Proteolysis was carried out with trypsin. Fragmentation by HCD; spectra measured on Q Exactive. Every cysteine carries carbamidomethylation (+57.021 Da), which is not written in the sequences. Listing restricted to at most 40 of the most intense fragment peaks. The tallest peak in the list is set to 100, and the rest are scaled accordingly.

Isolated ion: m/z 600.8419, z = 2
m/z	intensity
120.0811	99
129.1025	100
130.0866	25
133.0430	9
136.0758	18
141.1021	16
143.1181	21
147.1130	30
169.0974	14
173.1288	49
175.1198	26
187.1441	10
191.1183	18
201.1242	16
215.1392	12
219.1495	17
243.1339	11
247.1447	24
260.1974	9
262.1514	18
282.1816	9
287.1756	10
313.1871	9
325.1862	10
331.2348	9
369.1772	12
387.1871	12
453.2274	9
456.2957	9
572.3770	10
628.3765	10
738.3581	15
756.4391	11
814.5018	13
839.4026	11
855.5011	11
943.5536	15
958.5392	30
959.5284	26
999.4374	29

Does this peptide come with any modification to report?
Yes. Reportable: acetylation on the N-terminus.

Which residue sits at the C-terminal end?
K = lysine.

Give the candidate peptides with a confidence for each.
(+42.01)-SKEEIIQAIK
Chance of being right: 90%
Could also be: nothing close

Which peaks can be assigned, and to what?
y1-H2O at 129.1025, y1-NH3 at 130.0866, y1 at 147.1130, y2 at 260.1974, y3 at 331.2348, b3-H2O at 369.1772, b3 at 387.1871, y5 at 572.3770, y7 at 814.5018, y8 at 943.5536

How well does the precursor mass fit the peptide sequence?
Error in ppm: -5.7 (calculated m/z 600.8454).

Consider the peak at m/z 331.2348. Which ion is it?
The signal at m/z 331.2348 is annotated y3: the last 3 residues (AIK), charge 1+.